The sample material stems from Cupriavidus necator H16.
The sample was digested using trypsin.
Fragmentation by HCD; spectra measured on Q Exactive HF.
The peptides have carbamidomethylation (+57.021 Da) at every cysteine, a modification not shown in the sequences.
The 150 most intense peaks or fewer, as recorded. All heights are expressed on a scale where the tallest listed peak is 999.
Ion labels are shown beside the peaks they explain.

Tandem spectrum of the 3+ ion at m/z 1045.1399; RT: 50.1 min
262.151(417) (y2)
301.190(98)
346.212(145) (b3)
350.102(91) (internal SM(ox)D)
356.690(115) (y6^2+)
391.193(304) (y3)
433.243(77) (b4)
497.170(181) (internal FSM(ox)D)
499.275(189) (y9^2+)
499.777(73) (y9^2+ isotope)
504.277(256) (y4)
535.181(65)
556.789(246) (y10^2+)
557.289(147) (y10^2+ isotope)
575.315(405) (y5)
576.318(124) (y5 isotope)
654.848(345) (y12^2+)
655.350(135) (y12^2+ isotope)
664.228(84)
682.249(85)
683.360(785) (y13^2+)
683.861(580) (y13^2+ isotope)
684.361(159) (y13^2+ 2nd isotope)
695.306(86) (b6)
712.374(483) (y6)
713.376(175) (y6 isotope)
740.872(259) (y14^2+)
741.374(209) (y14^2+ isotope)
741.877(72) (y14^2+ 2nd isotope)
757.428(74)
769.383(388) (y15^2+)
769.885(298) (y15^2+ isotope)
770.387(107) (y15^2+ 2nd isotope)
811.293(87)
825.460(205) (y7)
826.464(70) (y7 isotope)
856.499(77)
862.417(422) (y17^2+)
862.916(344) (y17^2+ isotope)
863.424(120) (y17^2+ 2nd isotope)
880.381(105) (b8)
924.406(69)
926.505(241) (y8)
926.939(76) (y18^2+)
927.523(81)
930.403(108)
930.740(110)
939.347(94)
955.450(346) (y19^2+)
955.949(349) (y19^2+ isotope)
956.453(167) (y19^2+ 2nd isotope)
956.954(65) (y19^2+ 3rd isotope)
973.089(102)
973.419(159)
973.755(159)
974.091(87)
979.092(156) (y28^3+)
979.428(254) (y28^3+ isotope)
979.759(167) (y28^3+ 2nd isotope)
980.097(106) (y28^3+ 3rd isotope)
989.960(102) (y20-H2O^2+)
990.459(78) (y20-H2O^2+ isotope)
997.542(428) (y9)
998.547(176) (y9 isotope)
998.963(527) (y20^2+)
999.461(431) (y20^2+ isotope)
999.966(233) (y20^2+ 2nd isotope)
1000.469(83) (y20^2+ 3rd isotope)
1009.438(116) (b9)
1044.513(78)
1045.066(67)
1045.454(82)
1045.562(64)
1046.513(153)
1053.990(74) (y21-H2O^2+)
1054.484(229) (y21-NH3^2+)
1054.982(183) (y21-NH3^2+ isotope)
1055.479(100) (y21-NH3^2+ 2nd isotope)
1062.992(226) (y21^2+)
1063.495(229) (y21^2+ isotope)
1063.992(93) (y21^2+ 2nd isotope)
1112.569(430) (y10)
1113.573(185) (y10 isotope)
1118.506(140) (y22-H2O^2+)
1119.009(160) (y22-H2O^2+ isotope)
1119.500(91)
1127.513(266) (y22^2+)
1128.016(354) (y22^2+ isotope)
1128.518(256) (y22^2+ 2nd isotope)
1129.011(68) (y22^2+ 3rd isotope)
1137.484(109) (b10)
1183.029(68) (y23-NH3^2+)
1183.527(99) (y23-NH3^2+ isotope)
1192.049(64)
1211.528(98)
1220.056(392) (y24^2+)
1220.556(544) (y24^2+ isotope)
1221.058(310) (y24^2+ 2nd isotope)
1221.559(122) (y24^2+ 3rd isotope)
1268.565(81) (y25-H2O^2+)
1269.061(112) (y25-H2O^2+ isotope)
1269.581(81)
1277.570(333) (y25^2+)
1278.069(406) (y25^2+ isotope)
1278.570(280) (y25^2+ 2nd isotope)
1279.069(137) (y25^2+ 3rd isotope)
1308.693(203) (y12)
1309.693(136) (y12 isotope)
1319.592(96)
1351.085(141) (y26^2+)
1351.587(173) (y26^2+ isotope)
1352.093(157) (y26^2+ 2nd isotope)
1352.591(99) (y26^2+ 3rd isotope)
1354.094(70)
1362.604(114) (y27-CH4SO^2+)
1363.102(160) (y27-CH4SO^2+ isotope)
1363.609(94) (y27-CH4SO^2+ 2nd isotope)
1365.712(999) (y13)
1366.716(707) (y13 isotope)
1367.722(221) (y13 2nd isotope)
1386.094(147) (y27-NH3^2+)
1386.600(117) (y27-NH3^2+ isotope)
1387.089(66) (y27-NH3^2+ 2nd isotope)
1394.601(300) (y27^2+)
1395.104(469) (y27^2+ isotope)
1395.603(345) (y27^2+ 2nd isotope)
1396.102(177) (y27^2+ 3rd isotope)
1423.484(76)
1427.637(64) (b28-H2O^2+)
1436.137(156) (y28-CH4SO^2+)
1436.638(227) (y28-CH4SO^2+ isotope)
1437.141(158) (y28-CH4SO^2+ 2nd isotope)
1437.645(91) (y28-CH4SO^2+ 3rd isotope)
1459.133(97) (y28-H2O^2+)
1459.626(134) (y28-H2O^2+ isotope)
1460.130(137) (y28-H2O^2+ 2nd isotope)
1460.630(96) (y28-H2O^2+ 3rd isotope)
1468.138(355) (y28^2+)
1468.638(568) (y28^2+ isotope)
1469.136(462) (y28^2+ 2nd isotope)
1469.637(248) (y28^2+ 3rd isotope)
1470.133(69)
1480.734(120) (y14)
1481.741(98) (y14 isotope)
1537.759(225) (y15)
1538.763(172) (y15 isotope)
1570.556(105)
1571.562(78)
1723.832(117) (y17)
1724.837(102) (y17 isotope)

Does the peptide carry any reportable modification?
Yes, the following: oxidation on M5 and deamidation on N17.

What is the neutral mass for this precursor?
3132.398 Da, which is the difference m/z − 1.00728 multiplied by 3.

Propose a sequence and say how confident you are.
VVFSM(ox)DGQEQSGEGEGN(deam)GPVDATLHAIESR
Probability: 99%
Runners-up: none in contention